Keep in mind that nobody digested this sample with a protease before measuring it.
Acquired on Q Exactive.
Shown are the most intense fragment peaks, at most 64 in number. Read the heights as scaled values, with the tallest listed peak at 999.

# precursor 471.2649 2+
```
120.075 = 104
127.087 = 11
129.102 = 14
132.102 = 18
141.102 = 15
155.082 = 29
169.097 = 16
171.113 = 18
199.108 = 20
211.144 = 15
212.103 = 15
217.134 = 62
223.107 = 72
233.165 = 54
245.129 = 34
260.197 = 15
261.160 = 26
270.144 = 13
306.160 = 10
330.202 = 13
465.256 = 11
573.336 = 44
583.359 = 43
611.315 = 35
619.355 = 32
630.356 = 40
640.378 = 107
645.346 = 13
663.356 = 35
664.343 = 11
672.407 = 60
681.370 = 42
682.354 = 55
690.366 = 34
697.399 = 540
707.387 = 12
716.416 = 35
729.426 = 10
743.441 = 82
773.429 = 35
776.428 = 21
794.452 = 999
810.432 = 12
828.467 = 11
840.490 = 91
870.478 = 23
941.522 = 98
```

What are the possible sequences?
1) FPGGPRPTL, probability 0.99

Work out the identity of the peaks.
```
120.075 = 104 unassigned
127.087 = 11 internal-PG-CO
129.102 = 14 unassigned
132.102 = 18 y1
141.102 = 15 unassigned
155.082 = 29 internal-PG
169.097 = 16 unassigned
171.113 = 18 internal-PT-CO
199.108 = 20 internal-PT
211.144 = 15 unassigned
212.103 = 15 internal-PGG
217.134 = 62 a2
223.107 = 72 unassigned
233.165 = 54 unassigned
245.129 = 34 b2
260.197 = 15 unassigned
261.160 = 26 unassigned
270.144 = 13 unassigned
306.160 = 10 unassigned
330.202 = 13 y3
465.256 = 11 internal-PGGPR
573.336 = 44 unassigned
583.359 = 43 y5
611.315 = 35 unassigned
619.355 = 32 unassigned
630.356 = 40 unassigned
640.378 = 107 y6
645.346 = 13 unassigned
663.356 = 35 unassigned
664.343 = 11 unassigned
672.407 = 60 unassigned
681.370 = 42 unassigned
682.354 = 55 unassigned
690.366 = 34 unassigned
697.399 = 540 y7
707.387 = 12 unassigned
716.416 = 35 unassigned
729.426 = 10 unassigned
743.441 = 82 unassigned
773.429 = 35 unassigned
776.428 = 21 unassigned
794.452 = 999 y8
810.432 = 12 b8
828.467 = 11 unassigned
840.490 = 91 unassigned
870.478 = 23 unassigned
941.522 = 98 parent
```